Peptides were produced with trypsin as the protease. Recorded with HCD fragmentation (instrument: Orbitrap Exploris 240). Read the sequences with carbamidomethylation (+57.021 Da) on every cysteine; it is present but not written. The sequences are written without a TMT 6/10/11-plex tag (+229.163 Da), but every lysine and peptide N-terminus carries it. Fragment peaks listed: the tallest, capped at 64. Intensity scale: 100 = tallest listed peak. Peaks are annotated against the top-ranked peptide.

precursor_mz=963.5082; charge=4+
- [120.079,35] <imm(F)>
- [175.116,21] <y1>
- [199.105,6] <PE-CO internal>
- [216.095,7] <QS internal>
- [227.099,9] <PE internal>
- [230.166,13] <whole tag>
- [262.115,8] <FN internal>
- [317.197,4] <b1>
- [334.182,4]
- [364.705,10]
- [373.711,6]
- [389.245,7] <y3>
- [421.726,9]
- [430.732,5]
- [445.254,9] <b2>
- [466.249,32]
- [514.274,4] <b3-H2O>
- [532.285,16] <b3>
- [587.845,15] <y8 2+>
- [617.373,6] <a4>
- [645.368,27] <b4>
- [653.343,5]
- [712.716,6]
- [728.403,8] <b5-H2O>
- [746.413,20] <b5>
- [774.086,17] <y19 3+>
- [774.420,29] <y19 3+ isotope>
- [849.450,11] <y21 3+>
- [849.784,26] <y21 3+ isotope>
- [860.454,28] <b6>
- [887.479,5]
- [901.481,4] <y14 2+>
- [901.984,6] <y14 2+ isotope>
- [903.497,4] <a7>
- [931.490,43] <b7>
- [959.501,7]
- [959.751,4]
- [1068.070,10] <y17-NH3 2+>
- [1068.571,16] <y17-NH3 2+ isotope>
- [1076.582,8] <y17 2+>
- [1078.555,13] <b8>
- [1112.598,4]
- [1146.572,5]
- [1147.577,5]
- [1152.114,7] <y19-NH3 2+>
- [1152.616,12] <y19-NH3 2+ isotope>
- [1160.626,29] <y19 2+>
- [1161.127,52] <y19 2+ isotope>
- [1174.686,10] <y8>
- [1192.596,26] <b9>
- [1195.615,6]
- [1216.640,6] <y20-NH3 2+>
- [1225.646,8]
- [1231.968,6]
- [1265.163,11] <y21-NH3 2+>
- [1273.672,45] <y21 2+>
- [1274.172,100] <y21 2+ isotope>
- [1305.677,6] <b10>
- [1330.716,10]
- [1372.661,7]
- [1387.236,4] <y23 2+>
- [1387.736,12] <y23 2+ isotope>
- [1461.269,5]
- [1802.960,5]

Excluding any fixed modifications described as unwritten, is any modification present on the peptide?
None.

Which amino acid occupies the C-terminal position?
R, arginine.

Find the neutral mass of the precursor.
3850.004 Da, which is the difference m/z − 1.00728 multiplied by 4.

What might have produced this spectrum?
SQSLTNAFNLPEPAPPRPSLSQDEVKAETIR (99%)

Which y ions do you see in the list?
y1, y3, y8, y14, y17, y19, y21 and y23.